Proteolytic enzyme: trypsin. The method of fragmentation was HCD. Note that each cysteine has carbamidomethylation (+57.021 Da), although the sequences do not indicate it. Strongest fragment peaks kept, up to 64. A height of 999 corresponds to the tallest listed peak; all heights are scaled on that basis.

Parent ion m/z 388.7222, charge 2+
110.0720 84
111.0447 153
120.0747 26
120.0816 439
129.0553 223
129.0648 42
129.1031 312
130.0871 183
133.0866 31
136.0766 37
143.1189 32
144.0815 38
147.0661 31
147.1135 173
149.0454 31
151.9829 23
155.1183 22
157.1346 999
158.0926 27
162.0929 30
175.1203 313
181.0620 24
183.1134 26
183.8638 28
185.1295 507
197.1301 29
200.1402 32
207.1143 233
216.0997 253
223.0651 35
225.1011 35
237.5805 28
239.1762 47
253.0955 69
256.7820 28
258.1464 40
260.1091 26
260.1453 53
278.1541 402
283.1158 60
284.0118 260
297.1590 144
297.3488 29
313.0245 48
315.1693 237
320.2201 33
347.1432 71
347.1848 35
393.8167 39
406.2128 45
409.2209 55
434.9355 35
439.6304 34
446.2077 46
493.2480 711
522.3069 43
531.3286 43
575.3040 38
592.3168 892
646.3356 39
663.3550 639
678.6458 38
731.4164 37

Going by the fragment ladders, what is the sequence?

From precursor m/z 388.7222 and charge 2+, the neutral mass comes to 775.430 Da.

y series (read from the C-terminus; start 19.018, water plus a proton):
y1 147.1135: +128.0957 = K
y2 278.1541: +131.0406 = M
y3 406.2128: +128.0587 = Q
y4 493.2480: +87.0352 = S
y5 592.3168: +99.0688 = V
y6 663.3550: +71.0382 = A
Interval from the last y ion to the full peptide (MH+): 113.08 = L/I

Match = LAVSQMK, mass (calc.) = 775.426 Da. The steps do not tell L from I, so the letters chosen there are not shown by the ladders.

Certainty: secure, 99%
Peak annotations: 129.1031 y1-H2O, 130.0871 y1-NH3, 147.1135 y1, 157.1346 a2, 185.1295 b2, 216.0997 SQ internal, 258.1464 AVS internal, 260.1091 QM internal, 260.1453 y2-H2O, 278.1541 y2, 297.1590 VSQ-H2O internal, 315.1693 VSQ internal, 347.1432 SQM internal, 406.2128 y3, 446.2077 VSQM internal, 493.2480 y4, 592.3168 y5, 646.3356 y6-NH3, 663.3550 y6